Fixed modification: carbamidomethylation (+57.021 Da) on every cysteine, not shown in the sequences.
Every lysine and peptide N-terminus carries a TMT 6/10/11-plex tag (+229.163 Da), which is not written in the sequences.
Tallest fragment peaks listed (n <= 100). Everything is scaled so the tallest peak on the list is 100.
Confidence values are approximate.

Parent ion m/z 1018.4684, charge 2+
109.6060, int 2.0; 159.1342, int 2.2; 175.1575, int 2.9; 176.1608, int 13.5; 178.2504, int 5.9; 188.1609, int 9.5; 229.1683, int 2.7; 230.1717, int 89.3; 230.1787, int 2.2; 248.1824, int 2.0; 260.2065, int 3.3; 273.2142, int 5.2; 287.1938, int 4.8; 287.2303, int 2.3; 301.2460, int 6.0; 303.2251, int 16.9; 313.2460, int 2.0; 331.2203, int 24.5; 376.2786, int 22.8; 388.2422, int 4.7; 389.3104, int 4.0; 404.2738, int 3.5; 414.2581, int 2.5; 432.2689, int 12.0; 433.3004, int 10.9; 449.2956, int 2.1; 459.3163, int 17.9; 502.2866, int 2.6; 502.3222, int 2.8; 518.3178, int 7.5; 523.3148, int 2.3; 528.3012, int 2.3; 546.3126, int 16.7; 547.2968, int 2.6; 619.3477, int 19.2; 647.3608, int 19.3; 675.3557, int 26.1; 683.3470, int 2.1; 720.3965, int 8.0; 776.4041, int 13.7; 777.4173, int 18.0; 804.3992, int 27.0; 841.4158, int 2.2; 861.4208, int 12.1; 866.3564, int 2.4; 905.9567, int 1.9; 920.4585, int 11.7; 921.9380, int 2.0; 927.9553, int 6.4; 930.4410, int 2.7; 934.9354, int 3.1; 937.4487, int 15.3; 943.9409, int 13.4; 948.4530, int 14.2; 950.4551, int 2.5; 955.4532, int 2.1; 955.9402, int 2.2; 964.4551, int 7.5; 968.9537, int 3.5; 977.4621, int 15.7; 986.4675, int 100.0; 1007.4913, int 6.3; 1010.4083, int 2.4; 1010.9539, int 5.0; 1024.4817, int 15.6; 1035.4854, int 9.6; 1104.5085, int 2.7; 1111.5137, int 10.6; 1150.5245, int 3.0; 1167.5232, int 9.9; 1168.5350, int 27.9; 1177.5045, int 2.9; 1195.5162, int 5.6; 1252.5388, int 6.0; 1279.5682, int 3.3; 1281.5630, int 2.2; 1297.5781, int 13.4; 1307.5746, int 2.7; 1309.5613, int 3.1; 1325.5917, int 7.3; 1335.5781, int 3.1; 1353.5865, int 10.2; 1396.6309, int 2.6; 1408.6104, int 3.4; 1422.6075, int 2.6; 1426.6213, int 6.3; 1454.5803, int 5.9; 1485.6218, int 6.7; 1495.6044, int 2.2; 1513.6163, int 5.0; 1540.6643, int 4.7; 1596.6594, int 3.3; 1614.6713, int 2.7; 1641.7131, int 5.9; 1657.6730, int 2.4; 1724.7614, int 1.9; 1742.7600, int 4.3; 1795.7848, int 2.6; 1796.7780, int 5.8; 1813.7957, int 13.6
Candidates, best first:
#1 TTNEEGSSCGTCM(+15.99)K (prob. 99%)
Modifications: oxidation on M13; Chemical formula: C73[13C]8H136N20[15N]2O32S3; Matched intensity: 74%; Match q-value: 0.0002; Precursor neutral mass: 2034.922 Da; Order not shown by the fragments: none
Labelled peaks: 230.1717 tag ion; 303.2251 a1+; 331.2203 b1+; 376.2786 y1+; 404.2738 a2+; 414.2581 b2-H2O+; 432.2689 b2+; 459.3163 y2-CH4SO+; 518.3178 a3+; 523.3148 y2+; 528.3012 b3-H2O+; 546.3126 b3+; 619.3477 y3-CH4SO+; 647.3608 a4+; 675.3557 b4+; 683.3470 y3+; 720.3965 y4-CH4SO+; 776.4041 a5+; 777.4173 y5-CH4SO+; 804.3992 b5+; 841.4158 y5+; 861.4208 b6+; 920.4585 a7+; 930.4410 b7-H2O+; 937.4487 y6-CH4SO+; 948.4530 b7+; 986.4675 prec-CH4SO++; 1007.4913 a8+; 1024.4817 y7-CH4SO+; 1035.4854 b8+; 1111.5137 y8-CH4SO+; 1167.5232 a9+; 1168.5350 y9-CH4SO+; 1177.5045 b9-H2O+; 1195.5162 b9+; 1252.5388 b10+; 1297.5781 y10-CH4SO+; 1325.5917 a11+; 1335.5781 b11-H2O+; 1353.5865 b11+; 1426.6213 y11-CH4SO+; 1485.6218 a12+; 1495.6044 b12-H2O+; 1513.6163 b12+; 1540.6643 y12-CH4SO+; 1596.6594 b13-CH4SO+; 1641.7131 y13-CH4SO+

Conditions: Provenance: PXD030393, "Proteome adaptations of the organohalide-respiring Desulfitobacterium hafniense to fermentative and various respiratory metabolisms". The sample was sourced from Desulfitobacterium hafniense DCB-2. Experimental condition: strain: DCB-2; material: cells; extract: OFF-Gel peptide fraction; fraction: 01. Enzyme: trypsin. MS instrument: Orbitrap Fusion Lumos | fragmentation: HCD.